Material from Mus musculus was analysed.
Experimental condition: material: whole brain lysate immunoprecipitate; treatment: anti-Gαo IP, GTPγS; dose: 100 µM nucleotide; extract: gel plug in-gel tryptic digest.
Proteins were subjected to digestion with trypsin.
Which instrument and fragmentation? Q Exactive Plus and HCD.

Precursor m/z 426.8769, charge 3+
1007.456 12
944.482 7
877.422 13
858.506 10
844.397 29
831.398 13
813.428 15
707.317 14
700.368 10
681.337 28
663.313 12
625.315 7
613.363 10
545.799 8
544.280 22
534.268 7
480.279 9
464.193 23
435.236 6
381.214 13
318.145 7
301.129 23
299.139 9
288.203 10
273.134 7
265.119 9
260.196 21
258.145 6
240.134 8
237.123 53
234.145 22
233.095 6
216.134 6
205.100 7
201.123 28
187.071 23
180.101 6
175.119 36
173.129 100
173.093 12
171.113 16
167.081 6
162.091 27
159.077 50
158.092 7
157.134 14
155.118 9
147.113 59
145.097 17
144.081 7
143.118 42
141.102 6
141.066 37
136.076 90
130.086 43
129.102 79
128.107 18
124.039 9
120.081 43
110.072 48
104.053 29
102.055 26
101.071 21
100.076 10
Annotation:
y1 +K: 147.113
y2 +S: 234.145
y3 +F: 381.214
y4 +Y: 544.280
y5 +H: 681.337
y6 +Y: 844.397
y7 +Y: 1007.456
b2 +VA: 171.113
y1-H2O: 129.102
y1-NH3: 130.086
y2-H2O: 216.134
a2: 143.118
internal YYH: 464.193
Imm-H: 110.072
Imm-F: 120.081
Imm-Y: 136.076
Candidate: VATYYHYFSK (99%)
PTMs: none | Molecular formula: C63H83N13O16 | Monoisotopic mass: 1277.6081 Da | Matched intensity: 42% | Cleavages seen: 8 of 9 | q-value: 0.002 | Species: Mus musculus | Observed mass: 1277.609 Da | Termini: one end was not made by the enzyme